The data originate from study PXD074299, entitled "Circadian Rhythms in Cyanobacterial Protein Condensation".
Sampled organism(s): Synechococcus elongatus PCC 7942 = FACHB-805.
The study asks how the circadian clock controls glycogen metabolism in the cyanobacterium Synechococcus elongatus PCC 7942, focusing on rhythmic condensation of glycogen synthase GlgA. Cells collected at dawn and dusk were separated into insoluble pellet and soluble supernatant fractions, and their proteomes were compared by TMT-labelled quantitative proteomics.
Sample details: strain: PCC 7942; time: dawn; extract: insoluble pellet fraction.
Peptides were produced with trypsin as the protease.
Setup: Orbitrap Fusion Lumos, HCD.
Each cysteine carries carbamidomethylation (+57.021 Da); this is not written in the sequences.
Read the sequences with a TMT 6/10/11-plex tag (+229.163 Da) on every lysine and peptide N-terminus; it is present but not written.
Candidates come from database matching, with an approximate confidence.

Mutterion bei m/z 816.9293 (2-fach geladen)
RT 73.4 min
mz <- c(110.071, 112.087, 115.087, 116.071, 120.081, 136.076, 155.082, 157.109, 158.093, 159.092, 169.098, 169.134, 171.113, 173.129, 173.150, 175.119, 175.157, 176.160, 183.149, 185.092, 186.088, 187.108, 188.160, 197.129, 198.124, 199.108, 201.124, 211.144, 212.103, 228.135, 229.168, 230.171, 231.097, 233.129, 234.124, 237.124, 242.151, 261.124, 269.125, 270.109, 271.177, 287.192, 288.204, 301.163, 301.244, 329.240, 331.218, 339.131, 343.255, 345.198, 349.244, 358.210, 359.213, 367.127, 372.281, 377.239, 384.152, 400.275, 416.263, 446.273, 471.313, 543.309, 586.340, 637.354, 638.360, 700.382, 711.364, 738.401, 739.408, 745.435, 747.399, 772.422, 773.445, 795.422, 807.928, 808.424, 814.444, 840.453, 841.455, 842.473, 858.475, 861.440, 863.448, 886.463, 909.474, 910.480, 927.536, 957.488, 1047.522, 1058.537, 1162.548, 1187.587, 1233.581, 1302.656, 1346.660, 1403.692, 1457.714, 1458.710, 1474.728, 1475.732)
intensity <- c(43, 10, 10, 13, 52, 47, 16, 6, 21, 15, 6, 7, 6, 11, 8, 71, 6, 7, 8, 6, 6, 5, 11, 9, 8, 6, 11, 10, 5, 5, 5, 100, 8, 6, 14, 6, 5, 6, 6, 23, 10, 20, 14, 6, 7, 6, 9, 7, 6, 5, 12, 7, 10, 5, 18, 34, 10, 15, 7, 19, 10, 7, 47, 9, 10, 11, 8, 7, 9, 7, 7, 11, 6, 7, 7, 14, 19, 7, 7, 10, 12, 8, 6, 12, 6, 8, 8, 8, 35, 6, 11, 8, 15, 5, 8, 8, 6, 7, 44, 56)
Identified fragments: 175.119 [y1]; 288.204 [y2]; 446.273 [y4]; 747.399 [y7]; 861.440 [y8]; 1047.522 [y9]; 1162.548 [y10]; 1233.581 [y11]; 1346.660 [y12]; 287.192 [b1]; 400.275 [b2]; 471.313 [b3]; 586.340 [b4]; 772.422 [b5]; 886.463 [b6]; 957.488 [b7]; 1058.537 [b8]; 1187.587 [b9]; 157.109 [y1-H2O]; 158.093 [y1-NH3]; 271.177 [y2-NH3]; 358.210 [y3-NH3]; 372.281 [a2]; 858.475 [a6]; 807.928 [parent-H2O 2+]; 808.424 [parent-NH3 2+]; 112.087 [immonium R-NH3]; 159.092 [immonium W]; 230.171 [tag ion]
Assignment: GLADWNATEASIR (secure)
Molecular formula: C68[13C]4H114N19[15N]O23
Precursor mass error: -1.8 ppm
Backbone bonds with an ion: 11 of 12
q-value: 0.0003
Observed mass: 1631.844 Da
Residues whose order the peaks leave open: A10-S11